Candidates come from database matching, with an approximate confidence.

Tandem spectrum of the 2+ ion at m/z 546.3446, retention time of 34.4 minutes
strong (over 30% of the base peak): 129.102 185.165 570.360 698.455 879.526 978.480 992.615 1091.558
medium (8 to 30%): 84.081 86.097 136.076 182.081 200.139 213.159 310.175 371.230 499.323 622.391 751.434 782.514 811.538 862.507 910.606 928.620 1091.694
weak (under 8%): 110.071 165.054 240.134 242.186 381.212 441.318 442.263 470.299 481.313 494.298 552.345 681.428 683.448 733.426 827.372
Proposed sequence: VLKEKIAKY
Assignment confidence: 99%
PTMs: none | Chemical formula: C52H90N12O13 | Precursor error: -0.4 ppm | Bond coverage: 8 of 8 | From protein: Ribonucleoside-diphosphate reductase large subunit (RRM1, P23921) | Taxon: Homo sapiens | Measured neutral mass: 1090.675 Da | Residues the ladder does not order: none
Annotated peaks: 182.081 (y1) | 310.175 (y2) | 381.212 (y3) | 494.298 (y4) | 622.391 (y5) | 751.434 (y6) | 879.526 (y7) | 992.615 (y8) | 213.159 (b2) | 470.299 (b4) | 782.514 (b7) | 910.606 (b8) | 733.426 (y6-H2O) | 862.507 (y7-NH3) | 185.165 (a2) | 200.139 (int(AK)) | 242.186 (int(LK)) | 371.230 (int(LKE)) | 441.318 (int(KIAK)) | 442.263 (int(EKIA)) | 499.323 (int(LKEK)) | 84.081 (K-NH3 immonium) | 86.097 (L/I immonium) | 136.076 (Y immonium)

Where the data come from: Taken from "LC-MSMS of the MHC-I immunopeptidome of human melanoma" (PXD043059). In terms of species, the sample is from Homo sapiens. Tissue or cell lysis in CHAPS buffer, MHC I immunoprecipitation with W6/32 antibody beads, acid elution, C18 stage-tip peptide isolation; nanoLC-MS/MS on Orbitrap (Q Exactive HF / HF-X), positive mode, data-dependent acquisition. Sample conditions: extract: MHC class I immunoprecipitated peptides. The peptides under study were measured in the absence of a protease digestion step.